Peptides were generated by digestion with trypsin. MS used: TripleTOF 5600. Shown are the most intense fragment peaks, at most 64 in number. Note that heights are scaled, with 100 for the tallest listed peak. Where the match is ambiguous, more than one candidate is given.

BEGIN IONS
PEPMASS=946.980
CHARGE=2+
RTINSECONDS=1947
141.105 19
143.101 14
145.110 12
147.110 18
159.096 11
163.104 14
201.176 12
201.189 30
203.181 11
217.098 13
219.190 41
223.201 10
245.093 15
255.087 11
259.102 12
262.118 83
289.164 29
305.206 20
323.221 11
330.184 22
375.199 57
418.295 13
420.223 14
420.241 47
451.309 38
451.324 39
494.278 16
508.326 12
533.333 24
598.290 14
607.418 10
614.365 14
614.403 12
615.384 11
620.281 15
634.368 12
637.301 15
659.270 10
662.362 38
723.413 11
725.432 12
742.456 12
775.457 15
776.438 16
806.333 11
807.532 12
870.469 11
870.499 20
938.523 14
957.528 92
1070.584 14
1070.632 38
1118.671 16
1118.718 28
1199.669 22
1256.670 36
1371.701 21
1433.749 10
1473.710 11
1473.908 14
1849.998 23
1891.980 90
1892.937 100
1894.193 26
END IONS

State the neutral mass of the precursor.
1891.945 Da, i.e. (m/z − 1.00728) × 2.

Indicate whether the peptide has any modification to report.
Yes, the following: an iTRAQ 8-plex tag on K13.

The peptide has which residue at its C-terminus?
Lysine (K)

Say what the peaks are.
y1+ (451.32), y4+ (870.50), y5+ (957.53), y6+ (1070.63), y7+ (1199.67), y8+ (1256.67), y9+ (1371.70), b2+ (262.12), b3+ (375.20), b5+ (637.30), b2-NH3+ (245.09), b5-NH3+ (620.28), b7-NH3+ (806.33)

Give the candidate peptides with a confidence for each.
FNLFDGEISQQYK[iTRAQ8plex]
Probability: 99%
Other candidates: none

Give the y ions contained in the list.
y1, y4, y5, y6, y7, y8 and y9.

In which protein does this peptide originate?
Bet v I/Major latex protein domain-containing protein (Ahy_A08g040491, A0A445BZF3), residues 86 to 98 (not unique: other genes encoding it, 1).